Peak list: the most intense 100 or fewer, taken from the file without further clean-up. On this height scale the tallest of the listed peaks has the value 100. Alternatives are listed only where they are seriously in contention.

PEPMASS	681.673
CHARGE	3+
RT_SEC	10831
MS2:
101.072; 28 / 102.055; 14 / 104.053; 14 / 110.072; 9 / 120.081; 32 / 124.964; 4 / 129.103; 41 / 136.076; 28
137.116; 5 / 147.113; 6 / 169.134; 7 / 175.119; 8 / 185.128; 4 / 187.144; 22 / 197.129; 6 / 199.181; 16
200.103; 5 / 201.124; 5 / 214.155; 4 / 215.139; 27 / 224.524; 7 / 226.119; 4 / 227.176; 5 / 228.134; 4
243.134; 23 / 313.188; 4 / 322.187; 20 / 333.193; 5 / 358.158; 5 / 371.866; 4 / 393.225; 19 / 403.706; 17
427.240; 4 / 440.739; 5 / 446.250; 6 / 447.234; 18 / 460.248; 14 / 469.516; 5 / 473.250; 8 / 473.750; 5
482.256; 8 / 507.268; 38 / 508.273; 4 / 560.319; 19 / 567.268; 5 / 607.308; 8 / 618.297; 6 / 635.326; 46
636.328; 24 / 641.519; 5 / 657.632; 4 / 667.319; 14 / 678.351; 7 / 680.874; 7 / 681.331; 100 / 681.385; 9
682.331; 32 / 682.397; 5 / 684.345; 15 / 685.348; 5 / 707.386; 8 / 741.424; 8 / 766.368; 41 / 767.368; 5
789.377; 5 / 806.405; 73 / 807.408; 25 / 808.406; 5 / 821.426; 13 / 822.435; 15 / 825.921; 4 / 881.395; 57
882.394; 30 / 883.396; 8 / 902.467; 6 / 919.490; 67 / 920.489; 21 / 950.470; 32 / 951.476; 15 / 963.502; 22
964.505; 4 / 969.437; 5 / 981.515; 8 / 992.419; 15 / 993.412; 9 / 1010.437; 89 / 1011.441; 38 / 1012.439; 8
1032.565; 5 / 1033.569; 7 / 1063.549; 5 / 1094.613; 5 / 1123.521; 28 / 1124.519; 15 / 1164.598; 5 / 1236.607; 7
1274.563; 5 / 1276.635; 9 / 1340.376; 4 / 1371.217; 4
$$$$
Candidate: IKSDYAQLLEDMQNAFR as its M+1 isotope
Estimated confidence: 0.90
Other contenders: none in contention
Modified residues: none | Chemical formula: C89H140N24O29S | Theoretical neutral mass: 2040.9939 Da | Organism: Homo sapiens | Measured neutral mass: 2041.997 Da (M+1 peak)
Matched peaks:
ion	m/z
imm. Q	101.072
imm. E	102.055
imm. M	104.053
imm. F	120.081
imm. Y	136.076
y1	175.119
int LL-28	199.181
int AQ	200.103
int LE-28	215.139
int LL	227.176
int LE	243.134
int AQL	313.188
y2	322.187
int LED	358.158
y3	393.225
b7^2	403.706
b8^2	460.248
y4	507.268
y4 iso1	508.273
b5	607.308
y5-17	618.297
y5	635.326
y5 iso1	636.328
b6	678.351
y6	766.368
y6 iso1	767.368
b7-17	789.377
b7	806.405
b7 iso1	807.408
b7 iso2	808.406
y7	881.395
y7 iso1	882.394
y7 iso2	883.396
b8-17	902.467
b8	919.490
b8 iso1	920.489
y8-18	992.419
y8	1010.437
y8 iso1	1011.441
y8 iso2	1012.439
b9	1032.565
b9 iso1	1033.569
y9	1123.521
y9 iso1	1124.519
y10	1236.607
b11	1276.635

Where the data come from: Biological source: Homo sapiens. Experimental condition: material: cells; strain: 143B.TK- and its rho0 derivative (mixed); method: SILAC labelling, Q Exactive; silac mix: rho0 cells versus parental 143B.TK- cells. For digestion, trypsin was used. The method of fragmentation was HCD.